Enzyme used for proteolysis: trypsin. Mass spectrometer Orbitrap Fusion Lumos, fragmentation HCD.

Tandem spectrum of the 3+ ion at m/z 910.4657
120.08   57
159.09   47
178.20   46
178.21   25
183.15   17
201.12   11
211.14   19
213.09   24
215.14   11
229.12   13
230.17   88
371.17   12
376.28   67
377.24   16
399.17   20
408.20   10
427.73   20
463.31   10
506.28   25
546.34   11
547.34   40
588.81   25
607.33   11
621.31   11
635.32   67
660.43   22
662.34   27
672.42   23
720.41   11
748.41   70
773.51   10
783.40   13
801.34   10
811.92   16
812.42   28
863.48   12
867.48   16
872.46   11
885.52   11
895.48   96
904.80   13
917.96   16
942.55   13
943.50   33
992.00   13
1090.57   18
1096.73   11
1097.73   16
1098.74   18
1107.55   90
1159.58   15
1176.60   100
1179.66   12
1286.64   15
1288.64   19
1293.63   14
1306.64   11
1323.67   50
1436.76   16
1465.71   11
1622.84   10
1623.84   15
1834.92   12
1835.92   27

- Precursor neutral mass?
  Computed: 2728.375 Da. Method: (m/z − 1.00728) × 3.

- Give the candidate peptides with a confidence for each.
  [TMT6plex]-FEELFPDWIFPSESERDK[TMT6plex], confident, 99%

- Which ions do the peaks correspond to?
  376.28: y1
863.48: y5
1176.60: y8
588.81: y8²⁺
1323.67: y9
662.34: y9²⁺
1436.76: y10
1622.84: y11
811.92: y11²⁺
1834.92: y13
917.96: y13²⁺
377.24: b1
506.28: b2
635.32: b3
748.41: b4
895.48: b5
1107.55: b7
1293.63: b8
1159.58: y8-NH3
1306.64: y9-NH3
607.33: a3
720.41: a4
867.48: a5
904.80: parent-NH3³⁺
213.09: internal PD
399.17: internal PDW
120.08: imm. F
159.09: imm. W
230.17: whole tag
812.42: y11²⁺ isotope
1623.84: y11 isotope

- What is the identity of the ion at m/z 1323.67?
  mz=1323.67; ion=y9; description=the last 9 residues (FPSESERDK), charge 1+

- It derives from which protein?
  Mitogen-activated protein kinase 9 (Mapk9, Q9WTU6), residues 271 to 288.